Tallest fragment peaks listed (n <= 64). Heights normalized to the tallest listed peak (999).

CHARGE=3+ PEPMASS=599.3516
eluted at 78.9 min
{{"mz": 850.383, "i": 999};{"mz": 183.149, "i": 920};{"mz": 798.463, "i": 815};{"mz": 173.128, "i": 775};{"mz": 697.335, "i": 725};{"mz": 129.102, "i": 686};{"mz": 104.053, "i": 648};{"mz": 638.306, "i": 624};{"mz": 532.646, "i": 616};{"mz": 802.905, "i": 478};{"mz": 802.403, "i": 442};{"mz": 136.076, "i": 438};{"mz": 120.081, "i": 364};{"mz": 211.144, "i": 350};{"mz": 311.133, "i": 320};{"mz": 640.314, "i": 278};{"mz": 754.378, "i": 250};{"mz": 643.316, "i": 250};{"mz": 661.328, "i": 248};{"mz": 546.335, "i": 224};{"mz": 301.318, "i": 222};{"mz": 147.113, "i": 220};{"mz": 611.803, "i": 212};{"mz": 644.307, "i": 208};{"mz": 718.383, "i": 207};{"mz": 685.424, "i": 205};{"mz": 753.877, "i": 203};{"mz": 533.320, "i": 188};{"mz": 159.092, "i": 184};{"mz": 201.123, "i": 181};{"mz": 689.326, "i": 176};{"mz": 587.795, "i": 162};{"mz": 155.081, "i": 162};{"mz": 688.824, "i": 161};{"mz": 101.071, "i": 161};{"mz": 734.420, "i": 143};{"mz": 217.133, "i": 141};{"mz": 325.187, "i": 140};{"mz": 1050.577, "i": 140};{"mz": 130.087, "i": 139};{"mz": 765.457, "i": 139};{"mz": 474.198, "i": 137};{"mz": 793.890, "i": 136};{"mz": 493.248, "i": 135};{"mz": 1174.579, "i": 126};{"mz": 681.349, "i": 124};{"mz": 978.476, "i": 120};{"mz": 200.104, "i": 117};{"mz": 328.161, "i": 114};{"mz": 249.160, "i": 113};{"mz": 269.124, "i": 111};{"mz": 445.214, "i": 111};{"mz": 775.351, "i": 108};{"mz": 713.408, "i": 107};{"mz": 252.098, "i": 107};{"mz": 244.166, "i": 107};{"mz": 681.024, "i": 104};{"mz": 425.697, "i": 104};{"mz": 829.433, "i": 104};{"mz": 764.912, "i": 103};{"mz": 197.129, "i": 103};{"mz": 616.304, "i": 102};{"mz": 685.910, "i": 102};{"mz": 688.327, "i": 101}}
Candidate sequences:
- SIPELRLGVLGDVRSGK [fairly confident]
PTMs: none; Molecular formula: C78H138N24O24; Calculated monoisotopic mass: 1795.0316 Da; Precursor mass error: +0.8 ppm; Intensity explained: 24%; Source protein: Arf-GAP with GTPase, ANK repeat and PH domain-containing protein 2 (Agap2, Q3UHD9); Location: 397-413; Observed mass: 1795.033 Da; Order taken from the database: S1-I2, P3-E4, L5-L10, G11-D12, V13-G16
Peak annotations:
{{"mz": 850.383, "i": 999} [unknown];{"mz": 183.149, "i": 920} [unknown];{"mz": 798.463, "i": 815} [y15++];{"mz": 173.128, "i": 775} [a2];{"mz": 697.335, "i": 725} [unknown];{"mz": 129.102, "i": 686} [y1-H2O];{"mz": 104.053, "i": 648} [unknown];{"mz": 638.306, "i": 624} [unknown];{"mz": 532.646, "i": 616} [y15+++];{"mz": 802.905, "i": 478} [unknown];{"mz": 802.403, "i": 442} [unknown];{"mz": 136.076, "i": 438} [unknown];{"mz": 120.081, "i": 364} [unknown];{"mz": 211.144, "i": 350} [unknown];{"mz": 311.133, "i": 320} [unknown];{"mz": 640.314, "i": 278} [unknown];{"mz": 754.378, "i": 250} [unknown];{"mz": 643.316, "i": 250} [unknown];{"mz": 661.328, "i": 248} [unknown];{"mz": 546.335, "i": 224} [y5];{"mz": 301.318, "i": 222} [unknown];{"mz": 147.113, "i": 220} [y1];{"mz": 611.803, "i": 212} [unknown];{"mz": 644.307, "i": 208} [unknown];{"mz": 718.383, "i": 207} [y7];{"mz": 685.424, "i": 205} [y13++];{"mz": 753.877, "i": 203} [unknown];{"mz": 533.320, "i": 188} [unknown];{"mz": 159.092, "i": 184} [unknown];{"mz": 201.123, "i": 181} [b2];{"mz": 689.326, "i": 176} [unknown];{"mz": 587.795, "i": 162} [unknown];{"mz": 155.081, "i": 162} [unknown];{"mz": 688.824, "i": 161} [unknown];{"mz": 101.071, "i": 161} [unknown];{"mz": 734.420, "i": 143} [unknown];{"mz": 217.133, "i": 141} [unknown];{"mz": 325.187, "i": 140} [unknown];{"mz": 1050.577, "i": 140} [unknown];{"mz": 130.087, "i": 139} [y1-NH3];{"mz": 765.457, "i": 139} [unknown];{"mz": 474.198, "i": 137} [unknown];{"mz": 793.890, "i": 136} [unknown];{"mz": 493.248, "i": 135} [unknown];{"mz": 1174.579, "i": 126} [unknown];{"mz": 681.349, "i": 124} [unknown];{"mz": 978.476, "i": 120} [unknown];{"mz": 200.104, "i": 117} [unknown];{"mz": 328.161, "i": 114} [unknown];{"mz": 249.160, "i": 113} [unknown];{"mz": 269.124, "i": 111} [unknown];{"mz": 445.214, "i": 111} [unknown];{"mz": 775.351, "i": 108} [unknown];{"mz": 713.408, "i": 107} [unknown];{"mz": 252.098, "i": 107} [unknown];{"mz": 244.166, "i": 107} [unknown];{"mz": 681.024, "i": 104} [unknown];{"mz": 425.697, "i": 104} [unknown];{"mz": 829.433, "i": 104} [unknown];{"mz": 764.912, "i": 103} [unknown];{"mz": 197.129, "i": 103} [unknown];{"mz": 616.304, "i": 102} [unknown];{"mz": 685.910, "i": 102} [unknown];{"mz": 688.327, "i": 101} [unknown]}
Looks chimeric with: QAQYLGMPINGPFKPDHYRY, charge 4, m/z 599.55; its peaks: b2 (200.104); b3 (328.161); y4 (638.306); b6 (661.328); y6 (850.383); y7 (978.476)

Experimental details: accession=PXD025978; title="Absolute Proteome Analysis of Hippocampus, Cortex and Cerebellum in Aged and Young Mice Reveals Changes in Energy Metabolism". The sample derives from Mus musculus. Conditions of this sample: strain: C57BL/10J; extract: SDS lysate, MED FASP LysC and trypsin digest. Peptides were produced with trypsin as the protease. Recorded with HCD fragmentation (instrument: Q Exactive HF).